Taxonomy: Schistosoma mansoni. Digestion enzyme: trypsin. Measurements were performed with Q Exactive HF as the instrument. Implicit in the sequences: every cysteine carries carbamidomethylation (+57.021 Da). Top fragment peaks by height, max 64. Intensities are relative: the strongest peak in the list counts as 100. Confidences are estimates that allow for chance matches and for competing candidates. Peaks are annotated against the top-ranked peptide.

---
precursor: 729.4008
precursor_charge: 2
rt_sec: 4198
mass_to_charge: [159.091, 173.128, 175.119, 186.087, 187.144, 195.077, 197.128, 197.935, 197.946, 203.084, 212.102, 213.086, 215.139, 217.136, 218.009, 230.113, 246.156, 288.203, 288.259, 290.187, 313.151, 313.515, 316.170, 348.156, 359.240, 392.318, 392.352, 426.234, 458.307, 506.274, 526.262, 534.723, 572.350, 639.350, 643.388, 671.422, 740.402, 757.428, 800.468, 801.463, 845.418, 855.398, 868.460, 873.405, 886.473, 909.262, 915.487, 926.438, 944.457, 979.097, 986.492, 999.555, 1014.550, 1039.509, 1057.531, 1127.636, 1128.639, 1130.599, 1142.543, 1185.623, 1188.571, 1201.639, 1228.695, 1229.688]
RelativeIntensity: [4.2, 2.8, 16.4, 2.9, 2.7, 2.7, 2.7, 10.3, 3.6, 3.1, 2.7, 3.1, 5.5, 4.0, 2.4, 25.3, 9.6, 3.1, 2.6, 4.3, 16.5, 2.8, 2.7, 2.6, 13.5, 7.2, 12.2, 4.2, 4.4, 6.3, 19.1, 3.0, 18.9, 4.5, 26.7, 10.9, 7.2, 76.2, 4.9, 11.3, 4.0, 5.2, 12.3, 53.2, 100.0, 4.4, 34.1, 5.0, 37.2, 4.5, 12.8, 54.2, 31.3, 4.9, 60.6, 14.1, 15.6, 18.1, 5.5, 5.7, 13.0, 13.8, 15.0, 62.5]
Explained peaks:
1057.531 → b10+
915.487 → y8+
1014.550 → y9+
230.113 → b2+
313.151 → b3-H2O+
175.119 → y1+
1128.639 → y10+ 13C
1228.695 → y11+
1127.636 → y10+
986.492 → b9+
671.422 → y6+
800.468 → y7+
1039.509 → b10-H2O+
426.234 → b4-H2O+
213.086 → b2-NH3+
288.203 → y2+
212.102 → b2-H2O+
Putative peptide: TQTLVDEAQALLR (prob. 0.99)
PTMs: none
Explained intensity: 29%
From protein: Dolichyl-diphosphooligosaccharide--protein glycosyltransferase subunit 1 (A0A3Q0KK07)
Position in protein: 446-458
Organism: Schistosoma mansoni
Order taken from the database: T1-Q2, A8-Q9